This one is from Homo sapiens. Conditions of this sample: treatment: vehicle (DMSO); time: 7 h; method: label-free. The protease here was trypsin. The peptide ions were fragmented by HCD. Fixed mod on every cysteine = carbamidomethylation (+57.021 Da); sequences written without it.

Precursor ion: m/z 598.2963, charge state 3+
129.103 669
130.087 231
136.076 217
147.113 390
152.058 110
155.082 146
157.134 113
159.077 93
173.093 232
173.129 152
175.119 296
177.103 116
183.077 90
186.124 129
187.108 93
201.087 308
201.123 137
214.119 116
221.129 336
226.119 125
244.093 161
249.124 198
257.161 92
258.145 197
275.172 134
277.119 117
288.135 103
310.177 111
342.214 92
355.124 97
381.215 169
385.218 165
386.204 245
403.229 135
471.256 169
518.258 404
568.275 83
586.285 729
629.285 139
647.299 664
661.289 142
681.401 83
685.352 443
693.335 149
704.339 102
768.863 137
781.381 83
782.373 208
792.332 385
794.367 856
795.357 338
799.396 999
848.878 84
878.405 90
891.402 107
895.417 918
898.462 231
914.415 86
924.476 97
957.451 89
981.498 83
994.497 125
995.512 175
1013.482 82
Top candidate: KAAAEDVNVTFEDQQK (0.99)
Modified residues: none; Theoretical neutral mass: 1791.8639 Da; Neutral mass: 1791.867 Da; Order not shown by the fragments: K1-A4
Identified fragments: 147.113 = y_1; 275.172 = y_2; 403.229 = y_3; 518.258 = y_4; 647.299 = y_5; 794.367 = y_6; 895.417 = y_7; 342.214 = b_4; 471.256 = b_5; 586.285 = b_6; 685.352 = b_7; 799.396 = b_8; 898.462 = b_9; 129.103 = y_1-18; 130.087 = y_1-17; 257.161 = y_2-18; 258.145 = y_2-17; 385.218 = y_3-18; 386.204 = y_3-17; 629.285 = y_5-18; 568.275 = b_6-18; 781.381 = b_8-18; 782.373 = b_8-17; 981.498 = b_10-18; 173.093 = int. AE-28; 173.129 = int. VT-28; 183.077 = int. AE-18; 186.124 = int. VN-28; 201.087 = int. AE; 201.123 = int. VT; 214.119 = int. VN; 221.129 = int. TF-28; 244.093 = int. DQ; 249.124 = int. TF; 277.119 = int. FE